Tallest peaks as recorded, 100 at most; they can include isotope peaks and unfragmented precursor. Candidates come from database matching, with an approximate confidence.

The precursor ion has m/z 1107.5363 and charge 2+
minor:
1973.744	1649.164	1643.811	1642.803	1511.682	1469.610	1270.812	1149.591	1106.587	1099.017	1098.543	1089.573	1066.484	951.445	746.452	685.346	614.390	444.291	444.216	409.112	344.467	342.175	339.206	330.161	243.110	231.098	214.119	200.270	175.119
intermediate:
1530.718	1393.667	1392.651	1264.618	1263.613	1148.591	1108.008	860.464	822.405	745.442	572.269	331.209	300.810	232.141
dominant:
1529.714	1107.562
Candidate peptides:
* TEVNQIHEDC[Carbamidomethyl]KDMGLLVGR, 0.99
Modified residues: carbamidomethylation on C10
Elemental formula: C91H152N28O32S2
Monoisotopic mass: 2213.0569 Da
Error: +0.5 ppm
Cleavages seen: 15 of 18
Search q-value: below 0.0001
Protein's organism: Rattus norvegicus
Measured neutral mass: 2213.058 Da
Residues the ladder does not order: T1-E2, C10-K11, G14-L15
Matched peaks: 175.119 [y1], 214.119 [internal VN], 231.098 [b2], 232.141 [y2], 243.110 [internal NQ], 330.161 [b3], 331.209 [y3], 342.175 [internal VNQ], 444.216 [b4], 444.291 [y4], 572.269 [b5], 614.390 [y6], 685.346 [b6], 745.442 [y7], 746.452 [y7 13C], 822.405 [b7], 860.464 [y8], 951.445 [b8], 1066.484 [b9], 1098.543 [parent-H2O^2+], 1099.017 [parent-NH3^2+], 1148.591 [y10], 1149.591 [y10 13C], 1263.613 [y11], 1264.618 [y11 13C], 1392.651 [y12], 1393.667 [y12 13C], 1469.610 [b12], 1511.682 [y13-H2O], 1529.714 [y13], 1530.718 [y13 13C], 1642.803 [y14], 1643.811 [y14 13C]

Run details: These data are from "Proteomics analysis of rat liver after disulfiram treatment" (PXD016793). The origin of the sample is Rattus norvegicus. Liver homogenized in sodium deoxycholate buffer, reduced/alkylated (TCEP, chloroacetamide), trypsin digested, SDB-RPS StageTip cleanup; nanoLC C18 120 min gradient, Q Exactive HF-X DDA top20 HCD positive mode; MaxQuant LFQ. The proteins had been digested by trypsin. The technique used to fragment the peptides was HCD.